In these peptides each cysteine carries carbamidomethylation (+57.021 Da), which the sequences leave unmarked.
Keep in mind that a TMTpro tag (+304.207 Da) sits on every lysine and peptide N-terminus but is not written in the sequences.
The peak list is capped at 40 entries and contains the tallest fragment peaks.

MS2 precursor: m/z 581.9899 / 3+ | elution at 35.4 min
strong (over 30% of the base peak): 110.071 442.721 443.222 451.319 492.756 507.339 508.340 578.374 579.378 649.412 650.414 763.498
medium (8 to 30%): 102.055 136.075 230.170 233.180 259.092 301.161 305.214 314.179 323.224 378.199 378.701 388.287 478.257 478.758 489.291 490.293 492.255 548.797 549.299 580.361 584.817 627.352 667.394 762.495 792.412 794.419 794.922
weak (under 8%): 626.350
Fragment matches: 102.06 is imm(E); 305.21 is intact tag; 451.32 is y1; 580.36 is y2; 667.39 is y3
Likeliest peptide: RMEELNSEK (90%)
Molecular formula: C61[13C]14H128N16[15N]4O24S
Matched intensity: 11%
Cleavages seen: 3 of 8
Protein match: Glycogen debranching enzyme (AGL, P35573)
Protein positions: 377-385
Species: Homo sapiens
Precursor neutral mass: 1742.948 Da
Stretches of unproven order: R1-N6

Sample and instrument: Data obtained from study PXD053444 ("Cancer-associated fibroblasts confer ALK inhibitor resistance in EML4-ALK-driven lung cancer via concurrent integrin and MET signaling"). Organism: Homo sapiens. Sample details: run type: fraction series; extract: whole proteome (no phospho-enrichment); tmt channels: vehicle (DMSO) or ALK inhibitor (AL1), monoculture or coculture with fibroblasts, 4 replicates each; fraction: 11. Protease for the digest: trypsin. How were the spectra acquired? On Q Exactive, using HCD.